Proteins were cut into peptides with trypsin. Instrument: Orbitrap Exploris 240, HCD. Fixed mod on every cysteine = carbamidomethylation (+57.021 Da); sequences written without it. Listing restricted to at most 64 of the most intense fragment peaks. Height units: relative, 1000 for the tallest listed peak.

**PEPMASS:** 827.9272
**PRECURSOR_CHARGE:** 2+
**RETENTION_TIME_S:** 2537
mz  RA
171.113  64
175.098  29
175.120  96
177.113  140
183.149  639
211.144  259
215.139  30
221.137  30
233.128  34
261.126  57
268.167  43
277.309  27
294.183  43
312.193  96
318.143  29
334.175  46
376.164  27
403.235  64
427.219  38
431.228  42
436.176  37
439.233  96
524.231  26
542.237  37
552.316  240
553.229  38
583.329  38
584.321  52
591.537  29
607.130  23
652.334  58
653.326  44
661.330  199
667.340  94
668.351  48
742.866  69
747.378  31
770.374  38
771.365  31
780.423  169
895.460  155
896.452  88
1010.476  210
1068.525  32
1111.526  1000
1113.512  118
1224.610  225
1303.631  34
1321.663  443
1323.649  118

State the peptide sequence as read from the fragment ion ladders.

The precursor at m/z 827.9272, charge 2+, has a neutral mass of 1653.840 Da.

y series, reading in from the C-terminus, initial value water plus a proton (19.018):
y1 175.120: +156.102 = R
y3 439.233: +264.113 = a gap consistent with T + Y
y4 552.316: +113.083 = L/I
y5 667.340: +115.024 = D
y6 780.423: +113.083 = L/I
y7 895.460: +115.037 = D
y8 1010.476: +115.016 = D
y9 1111.526: +101.050 = T
y10 1224.610: +113.084 = L/I
y11 1321.663: +97.053 = P
Subtract the last y ion from the whole peptide (MH+): 333.18 = a gap, left open

b series (read from the N-terminus; start 1.007, a proton):
b2 171.113: +170.106 = a gap consistent with A + V, or G + L/I
b3 334.175: +163.062 = Y
b4 431.228: +97.053 = P

These singly charged ions give only part of the sequence: <gap 170.106>YPLTDDLDL<gap 264.113>R. I and L are not distinguished.

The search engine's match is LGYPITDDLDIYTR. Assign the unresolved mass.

Gap 170.106 -> LG (170.106)
Gap 264.113 -> YT (264.111)
Total: 1653.825 Da calculated, 1653.840 Da from the precursor.

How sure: 0.90
Fragment ions:
171.113 b2
175.120 y1
183.149 int(PI-CO)
211.144 int(PI)
215.139 int(IT)
294.183 int(PIT-H2O)
312.193 int(PIT)
318.143 int(GYP)
334.175 b3
403.235 a4
427.219 int(PITD)
431.228 b4
439.233 y3
552.316 y4
652.334 y11-H2O^2
661.330 y11^2
667.340 y5
742.866 y12^2
780.423 y6
895.460 y7
1010.476 y8
1111.526 y9
1224.610 y10
1321.663 y11